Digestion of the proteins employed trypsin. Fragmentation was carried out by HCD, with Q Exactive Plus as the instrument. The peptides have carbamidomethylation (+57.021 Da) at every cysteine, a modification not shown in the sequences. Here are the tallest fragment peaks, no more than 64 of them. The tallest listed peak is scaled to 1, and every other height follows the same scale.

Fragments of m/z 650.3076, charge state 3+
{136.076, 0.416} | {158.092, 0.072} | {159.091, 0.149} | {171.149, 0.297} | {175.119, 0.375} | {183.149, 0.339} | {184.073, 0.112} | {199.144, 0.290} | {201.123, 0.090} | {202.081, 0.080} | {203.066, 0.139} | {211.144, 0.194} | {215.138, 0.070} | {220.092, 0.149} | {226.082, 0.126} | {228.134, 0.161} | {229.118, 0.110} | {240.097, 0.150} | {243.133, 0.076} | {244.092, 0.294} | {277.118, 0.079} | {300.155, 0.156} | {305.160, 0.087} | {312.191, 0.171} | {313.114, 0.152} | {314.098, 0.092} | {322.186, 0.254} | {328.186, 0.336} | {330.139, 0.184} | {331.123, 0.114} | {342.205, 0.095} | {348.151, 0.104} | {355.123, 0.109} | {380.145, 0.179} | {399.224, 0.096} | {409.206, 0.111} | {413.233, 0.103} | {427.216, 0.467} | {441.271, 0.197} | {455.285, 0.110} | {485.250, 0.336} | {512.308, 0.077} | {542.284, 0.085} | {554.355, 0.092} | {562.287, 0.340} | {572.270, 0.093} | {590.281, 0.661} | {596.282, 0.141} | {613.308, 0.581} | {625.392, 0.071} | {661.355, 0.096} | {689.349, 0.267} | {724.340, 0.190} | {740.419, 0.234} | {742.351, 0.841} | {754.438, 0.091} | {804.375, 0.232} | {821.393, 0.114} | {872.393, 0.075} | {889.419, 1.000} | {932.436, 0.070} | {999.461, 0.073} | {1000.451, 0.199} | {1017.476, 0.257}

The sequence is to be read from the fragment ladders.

Precursor: m/z 650.3076; charge: 3+; neutral mass: 1947.901 Da.

y ions: C-terminus first, starting mass water plus a proton (19.018):
y1 175.119: +156.101 = R
y2 322.186: +147.067 = F
y3 485.250: +163.064 = Y
y4 613.308: +128.058 = Q
y5 742.351: +129.043 = E
y6 889.419: +147.068 = F
y7 1017.476: +128.057 = Q
Step from the last y ion to MH+: 931.43 = a gap of unknown composition

b ions in order from the N-terminus, measured from a proton (1.007):
b2 211.144: +210.137 = tentatively L/I + P, order unknown
b3 312.191: +101.047 = T
b4 427.216: +115.025 = D
b5 590.281: +163.065 = Y
b6 689.349: +99.068 = V
b7 804.375: +115.026 = D
b8 932.436: +128.061 = Q

Together the steps give <gap 210.137>TDYVDQQFEQYFR, with each open stretch written as its mass.

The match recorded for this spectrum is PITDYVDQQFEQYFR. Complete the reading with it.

210.137: PI, 210.137 by calculation
Whole peptide: calculated 1947.900 Da, measured 1947.901.

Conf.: almost certain
Fragment annotation: 136.076 is Imm-Y; 158.092 is y1-NH3; 175.119 is y1; 183.149 is a2; 211.144 is b2; 215.138 is IT internal; 244.092 is DQ internal; 277.118 is FE internal; 305.160 is y2-NH3; 312.191 is b3; 322.186 is y2; 380.145 is TDY internal; 399.224 is a4; 409.206 is b4-H2O; 427.216 is b4; 485.250 is y3; 562.287 is a5; 572.270 is b5-H2O; 590.281 is b5; 596.282 is y4-NH3; 613.308 is y4; 661.355 is a6; 689.349 is b6; 724.340 is y5-H2O; 742.351 is y5; 804.375 is b7; 872.393 is y6-NH3; 889.419 is y6; 932.436 is b8; 999.461 is y7-H2O; 1000.451 is y7-NH3; 1017.476 is y7